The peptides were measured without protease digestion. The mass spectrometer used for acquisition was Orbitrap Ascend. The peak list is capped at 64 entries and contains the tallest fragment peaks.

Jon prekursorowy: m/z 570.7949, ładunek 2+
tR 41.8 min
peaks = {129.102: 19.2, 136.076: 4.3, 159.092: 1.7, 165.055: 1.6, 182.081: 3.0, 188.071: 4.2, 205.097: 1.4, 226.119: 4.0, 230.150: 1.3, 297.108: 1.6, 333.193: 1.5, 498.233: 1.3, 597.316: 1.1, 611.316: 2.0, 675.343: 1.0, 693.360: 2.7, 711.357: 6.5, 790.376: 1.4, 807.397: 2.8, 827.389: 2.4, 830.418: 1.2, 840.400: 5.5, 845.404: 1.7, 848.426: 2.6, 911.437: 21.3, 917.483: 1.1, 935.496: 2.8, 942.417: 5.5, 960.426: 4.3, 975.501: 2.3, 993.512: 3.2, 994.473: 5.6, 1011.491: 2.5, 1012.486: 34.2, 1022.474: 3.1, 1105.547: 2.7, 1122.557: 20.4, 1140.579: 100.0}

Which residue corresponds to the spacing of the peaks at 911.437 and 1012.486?
The residue matching the gap of 101.049 is threonine (T), residue mass 101.048.

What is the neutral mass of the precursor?
1139.575 Da = 2 × (m/z − 1.00728).

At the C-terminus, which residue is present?
Residue: phenylalanine (F).

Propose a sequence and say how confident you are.
KTAENFRQF
Posterior probability: 0.99

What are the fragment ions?
597.32 -> y4, 711.36 -> y5, 840.40 -> y6, 911.44 -> y7, 1012.49 -> y8, 230.15 -> b2, 975.50 -> b8, 994.47 -> y8-H2O, 498.23 -> y8-NH3 2+, 830.42 -> b7-NH3, 1140.58 -> precursor

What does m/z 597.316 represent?
That peak, m/z 597.316, is y4: the last 4 residues (FRQF), charge 1+.

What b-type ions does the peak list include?
b2 and b8.

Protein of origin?
Peptidyl-prolyl cis-trans isomerase H (PPIH, O43447), residues 38 to 46.

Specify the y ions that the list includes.
y4, y5, y6, y7 and y8.